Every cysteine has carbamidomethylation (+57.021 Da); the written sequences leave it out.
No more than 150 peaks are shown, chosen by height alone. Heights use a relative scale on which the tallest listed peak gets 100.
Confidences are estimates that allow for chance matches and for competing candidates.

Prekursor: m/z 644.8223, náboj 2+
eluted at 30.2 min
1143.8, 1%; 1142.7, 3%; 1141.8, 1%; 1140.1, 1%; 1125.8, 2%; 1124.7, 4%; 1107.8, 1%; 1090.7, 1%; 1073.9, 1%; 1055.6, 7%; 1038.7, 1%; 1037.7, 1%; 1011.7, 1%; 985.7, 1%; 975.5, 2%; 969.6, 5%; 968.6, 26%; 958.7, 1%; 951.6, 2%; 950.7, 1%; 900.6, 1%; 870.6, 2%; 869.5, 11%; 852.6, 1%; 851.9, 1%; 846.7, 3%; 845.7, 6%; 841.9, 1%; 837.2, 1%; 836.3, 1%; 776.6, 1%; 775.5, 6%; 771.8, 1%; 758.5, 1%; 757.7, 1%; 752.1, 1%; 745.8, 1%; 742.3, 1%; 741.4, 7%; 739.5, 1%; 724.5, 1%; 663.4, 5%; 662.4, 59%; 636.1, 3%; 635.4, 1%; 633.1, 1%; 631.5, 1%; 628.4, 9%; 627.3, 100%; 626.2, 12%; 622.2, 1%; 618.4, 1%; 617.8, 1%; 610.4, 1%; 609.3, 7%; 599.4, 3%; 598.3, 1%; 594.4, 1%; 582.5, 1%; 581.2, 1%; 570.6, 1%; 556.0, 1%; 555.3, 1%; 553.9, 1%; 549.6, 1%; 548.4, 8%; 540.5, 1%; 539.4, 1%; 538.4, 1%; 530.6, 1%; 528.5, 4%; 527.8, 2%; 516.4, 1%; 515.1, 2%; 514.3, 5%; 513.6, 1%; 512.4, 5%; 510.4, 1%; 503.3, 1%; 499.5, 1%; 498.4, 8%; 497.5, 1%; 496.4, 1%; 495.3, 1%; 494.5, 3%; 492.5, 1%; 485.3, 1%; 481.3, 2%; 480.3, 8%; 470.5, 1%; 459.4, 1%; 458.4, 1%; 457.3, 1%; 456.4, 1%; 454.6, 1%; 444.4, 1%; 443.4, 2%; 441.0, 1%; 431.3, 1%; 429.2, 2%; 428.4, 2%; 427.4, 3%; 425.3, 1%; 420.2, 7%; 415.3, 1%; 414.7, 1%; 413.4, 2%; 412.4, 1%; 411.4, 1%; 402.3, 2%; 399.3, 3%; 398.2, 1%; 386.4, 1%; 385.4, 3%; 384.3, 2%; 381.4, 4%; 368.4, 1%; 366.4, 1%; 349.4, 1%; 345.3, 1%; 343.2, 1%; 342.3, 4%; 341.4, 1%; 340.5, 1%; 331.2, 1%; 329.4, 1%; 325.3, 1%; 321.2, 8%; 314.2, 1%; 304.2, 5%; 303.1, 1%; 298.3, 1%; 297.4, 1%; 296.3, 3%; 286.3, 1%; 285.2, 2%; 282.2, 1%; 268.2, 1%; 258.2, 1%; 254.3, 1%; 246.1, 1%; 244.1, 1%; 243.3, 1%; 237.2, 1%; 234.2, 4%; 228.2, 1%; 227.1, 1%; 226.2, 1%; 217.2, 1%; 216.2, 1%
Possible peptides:
- VVDEAINQVSSQ [0.99]
Calculated mass: 1287.6307 Da
Backbone bonds with an ion: 9 of 11
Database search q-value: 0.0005
Protein: Flagellin (hag, P02968)
Protein positions: 220-231
Order taken from the database: V1-D3
Identified fragments: 234.2 y2, 296.3 b3-H2O, 304.2 y3-NH3, 321.2 y3, 402.3 y4-H2O, 420.2 y4, 443.4 b4, 444.4 b4+i, 514.3 b5, 548.4 y5, 549.6 y5+i, 599.4 a6, 627.3 b6, 628.4 b6+i, 662.4 y6, 663.4 y6+i, 741.4 b7, 742.3 b7+i, 775.5 y7, 776.6 y7+i, 869.5 b8, 870.6 b8+i, 968.6 b9, 969.6 b9+i, 975.5 y9, 1055.6 b10, 1124.7 b11-H2O, 1125.8 b11-H2O+i, 1142.7 b11, 1143.8 b11+i

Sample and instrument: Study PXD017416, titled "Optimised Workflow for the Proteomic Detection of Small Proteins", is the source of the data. Sample source (organism): Bacillus subtilis subsp. subtilis str. 168. Recorded for this sample: strain: 168 trp+; material: cells (intracellular proteins); extract: Lys-C digest; method: LTQ Orbitrap Elite, CID. The peptide ions were fragmented by CID. The fragment scans are low resolution (about ±0.5 m/z).